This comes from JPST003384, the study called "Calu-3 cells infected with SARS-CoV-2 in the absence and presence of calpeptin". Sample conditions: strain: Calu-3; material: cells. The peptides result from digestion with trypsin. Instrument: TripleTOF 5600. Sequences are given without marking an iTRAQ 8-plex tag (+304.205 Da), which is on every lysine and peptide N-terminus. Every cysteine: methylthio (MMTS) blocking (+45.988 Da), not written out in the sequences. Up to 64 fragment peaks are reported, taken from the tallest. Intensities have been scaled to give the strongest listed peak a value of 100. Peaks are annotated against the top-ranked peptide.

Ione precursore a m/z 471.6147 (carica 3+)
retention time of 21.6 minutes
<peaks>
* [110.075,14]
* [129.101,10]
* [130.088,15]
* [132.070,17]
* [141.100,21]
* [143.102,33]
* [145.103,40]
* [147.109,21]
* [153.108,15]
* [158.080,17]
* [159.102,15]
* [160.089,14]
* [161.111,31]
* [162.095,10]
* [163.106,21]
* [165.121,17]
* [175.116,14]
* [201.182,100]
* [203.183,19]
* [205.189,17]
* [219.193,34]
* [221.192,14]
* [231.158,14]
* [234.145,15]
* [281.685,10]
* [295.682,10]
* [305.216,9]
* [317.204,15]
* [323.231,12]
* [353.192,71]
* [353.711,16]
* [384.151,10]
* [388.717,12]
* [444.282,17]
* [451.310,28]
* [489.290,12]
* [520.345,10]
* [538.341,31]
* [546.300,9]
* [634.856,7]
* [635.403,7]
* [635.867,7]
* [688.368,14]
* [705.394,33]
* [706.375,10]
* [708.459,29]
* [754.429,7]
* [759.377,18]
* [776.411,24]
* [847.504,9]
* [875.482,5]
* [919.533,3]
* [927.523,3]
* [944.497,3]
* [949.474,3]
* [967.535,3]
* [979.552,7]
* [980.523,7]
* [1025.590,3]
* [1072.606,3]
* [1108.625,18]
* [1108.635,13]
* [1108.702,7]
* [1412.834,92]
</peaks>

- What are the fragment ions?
  451.310: y1 +K | 538.341: y2 +S | 708.459: y4 +AV | 231.158: b1++ +R | 295.682: b2++ +E | 705.394: b3 +D | 353.192: b3++ | 776.411: b4 +A | 388.717: b4++ | 875.482: b5 +V | 520.345: y2-H2O | 688.368: b3-NH3 | 759.377: b4-NH3 | 944.497: b6-H2O

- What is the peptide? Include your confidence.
  REDAVSK
Assignment confidence: confident
Runners-up: none found

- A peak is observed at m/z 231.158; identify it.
  m/z 231.158 is b1++: the first residue (R), charge 2+.

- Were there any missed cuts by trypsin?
  1: after R1.